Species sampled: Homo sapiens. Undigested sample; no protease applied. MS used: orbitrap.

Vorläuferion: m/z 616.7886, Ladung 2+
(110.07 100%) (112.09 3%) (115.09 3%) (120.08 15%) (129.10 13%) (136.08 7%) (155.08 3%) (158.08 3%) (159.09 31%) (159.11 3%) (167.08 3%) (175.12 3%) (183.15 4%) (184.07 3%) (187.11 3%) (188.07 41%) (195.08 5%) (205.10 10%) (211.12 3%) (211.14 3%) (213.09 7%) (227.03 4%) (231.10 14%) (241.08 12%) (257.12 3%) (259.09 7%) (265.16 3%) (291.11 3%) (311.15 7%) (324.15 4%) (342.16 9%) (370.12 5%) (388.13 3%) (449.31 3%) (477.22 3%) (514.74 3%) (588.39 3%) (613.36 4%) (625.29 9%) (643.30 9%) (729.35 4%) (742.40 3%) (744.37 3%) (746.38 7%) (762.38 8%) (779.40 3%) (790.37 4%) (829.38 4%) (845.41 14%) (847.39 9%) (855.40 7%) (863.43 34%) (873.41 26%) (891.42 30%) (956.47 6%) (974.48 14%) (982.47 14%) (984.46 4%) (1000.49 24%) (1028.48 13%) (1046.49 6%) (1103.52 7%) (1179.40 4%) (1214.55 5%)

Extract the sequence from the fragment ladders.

With a charge of 2+, the precursor at m/z 616.7886 amounts to 1231.563 Da as a neutral molecule.

Series: y; read from: C-terminus; start: water plus a proton (19.018):
y1 205.10: +186.08 = W
y2 342.16: +137.06 = H
y? 746.38: +404.22 = a stretch of undetermined residues
y? 974.48: +228.10 = tentatively D + L/I, or E + V, or M + P, or N + N, order unknown
y? 1103.52: +129.04 = E
Taking the last y ion from MH+ leaves 129.05 = E

b series (read from the N-terminus; start 1.007, a proton):
b2 259.09: +258.08 = a mass that would fit E + E
b3 388.13: +129.04 = E
b5 643.30: +255.17 = tentatively R + V, order unknown
b6 790.37: +147.07 = F
b7 891.42: +101.05 = T
b8 1028.48: +137.06 = H
Between the last b ion and the whole peptide (MH+ - H2O): 186.08 = W

b 388.13 plus y 746.38 differs from the neutral mass plus two protons by 99.07 = V
b 643.30 plus y 746.38 differs from the neutral mass plus two protons by 156.10 = R

Assigned peptide EEEVRFTHW, theoretical mass 1231.562 Da.

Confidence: 99%
Annotated peaks:
110.07	immonium H
112.09	immonium R-NH3
120.08	immonium F
159.09	immonium W
205.10	y1
231.10	a2
241.08	b2-H2O
259.09	b2
324.15	y2-H2O
342.16	y2
370.12	b3-H2O
388.13	b3
514.74	b8++
625.29	b5-H2O
643.30	b5
729.35	y5-NH3
746.38	y5
762.38	a6
790.37	b6
863.43	a7
873.41	b7-H2O
891.42	b7
956.47	y7-H2O
974.48	y7
1000.49	a8
1028.48	b8
1103.52	y8